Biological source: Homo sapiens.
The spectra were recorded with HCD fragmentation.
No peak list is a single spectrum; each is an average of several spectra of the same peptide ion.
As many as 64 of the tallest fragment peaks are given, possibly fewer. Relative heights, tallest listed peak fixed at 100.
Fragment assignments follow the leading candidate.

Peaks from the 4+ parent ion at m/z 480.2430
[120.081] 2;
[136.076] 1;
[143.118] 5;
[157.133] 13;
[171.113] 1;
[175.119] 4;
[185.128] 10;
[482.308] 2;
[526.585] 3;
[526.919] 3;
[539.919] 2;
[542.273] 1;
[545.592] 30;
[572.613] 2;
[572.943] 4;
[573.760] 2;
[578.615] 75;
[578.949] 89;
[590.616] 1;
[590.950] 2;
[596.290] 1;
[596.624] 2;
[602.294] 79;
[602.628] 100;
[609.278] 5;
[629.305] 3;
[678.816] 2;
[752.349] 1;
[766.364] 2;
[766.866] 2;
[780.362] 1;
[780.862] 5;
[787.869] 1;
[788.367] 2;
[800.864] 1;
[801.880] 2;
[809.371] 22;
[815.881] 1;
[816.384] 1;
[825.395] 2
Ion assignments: F immonium 120.081, Y immonium 136.076, AV-CO internal 143.118, a2 157.133, AV internal 171.113, y1 175.119, b2 185.128, y14+++ 526.585, y14+++ M+1 526.919, y4 542.273, y15+++ 545.592, y10++ 573.760, y16+++ 578.615, y16+++ M+1 578.949, y17+++ 602.294, y17+++ M+1 602.628, y11++ 609.278, y5 629.305, y12-NH3++ 678.816, y13-NH3++ 752.349, y14-H2O++ 780.362, y14-NH3++ 780.862, y15-NH3++ 809.371, y7-NH3 825.395
Peptide candidates:
  IAVGGFRAGSC(cam)GRSFGYR, probability 0.99
Modifications: carbamidomethylation on C11
Formula: C83H128N28O23S
Theoretical neutral mass: 1916.9428 Da
Intensity explained: 94%
Bonds covered: 9 of 17
Protein match: Keratin, type II cuticular Hb5 (KRT85, P78386)
Position in protein: 66-83
Organism: Homo sapiens
Residues whose order the peaks leave open: G5-R7, G9-R13, F15-Y17